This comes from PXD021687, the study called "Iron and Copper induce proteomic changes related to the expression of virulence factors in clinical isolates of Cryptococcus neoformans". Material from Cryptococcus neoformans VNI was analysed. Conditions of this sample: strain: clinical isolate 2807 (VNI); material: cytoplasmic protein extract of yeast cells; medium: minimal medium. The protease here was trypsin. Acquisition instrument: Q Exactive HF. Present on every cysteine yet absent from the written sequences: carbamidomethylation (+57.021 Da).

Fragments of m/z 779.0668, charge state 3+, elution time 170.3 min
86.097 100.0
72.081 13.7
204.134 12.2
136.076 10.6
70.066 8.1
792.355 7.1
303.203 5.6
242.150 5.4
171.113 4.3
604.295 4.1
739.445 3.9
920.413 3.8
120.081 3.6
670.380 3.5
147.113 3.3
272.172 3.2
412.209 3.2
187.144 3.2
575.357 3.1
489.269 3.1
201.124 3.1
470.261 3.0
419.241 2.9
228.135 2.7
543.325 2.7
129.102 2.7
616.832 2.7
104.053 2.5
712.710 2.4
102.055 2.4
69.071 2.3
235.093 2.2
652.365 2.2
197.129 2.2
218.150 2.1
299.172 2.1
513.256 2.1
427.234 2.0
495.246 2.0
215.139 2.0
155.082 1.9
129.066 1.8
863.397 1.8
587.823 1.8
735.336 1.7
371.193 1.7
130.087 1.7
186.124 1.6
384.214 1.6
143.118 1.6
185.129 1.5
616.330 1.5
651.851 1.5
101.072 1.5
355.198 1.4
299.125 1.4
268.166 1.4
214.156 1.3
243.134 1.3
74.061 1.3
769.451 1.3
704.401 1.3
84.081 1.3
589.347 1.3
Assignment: LGAEVTVVEYLGAIGAGMDGEVGK (prob. 99%)
Precursor error: +0.4 ppm | Intensity explained: 74% | Bond coverage: 15 of 23 | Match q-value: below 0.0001 | Protein match: Dihydrolipoyl dehydrogenase (CNAG_07004, J9VKA9) | Residues: 240-263 | Protein's organism: Cryptococcus neoformans | Order not fixed by the main ion series: L1-G2, T6-V7, E9-I14, G20-E21
Labelled peaks:
mz,ion
147.11,y1
74.06,y1(2+)
204.13,y2
303.20,y3
489.27,y5
604.30,y6
735.34,y7
792.36,y8
863.40,y9
920.41,y10
171.11,b2
242.15,b3
371.19,b4
470.26,b5
670.38,b7
769.45,b8
129.10,y1-H2O
130.09,y1-NH3
186.12,y2-H2O
652.37,b7-H2O
143.12,a2
214.16,a3
101.07,internal-GA-CO
129.07,internal-GA
185.13,internal-AI
201.12,internal-VT
299.17,internal-GAIG
72.08,imm(V)
84.08,imm(K-NH3)
86.10,imm(L/I)
102.06,imm(E)
104.05,imm(M)
136.08,imm(Y)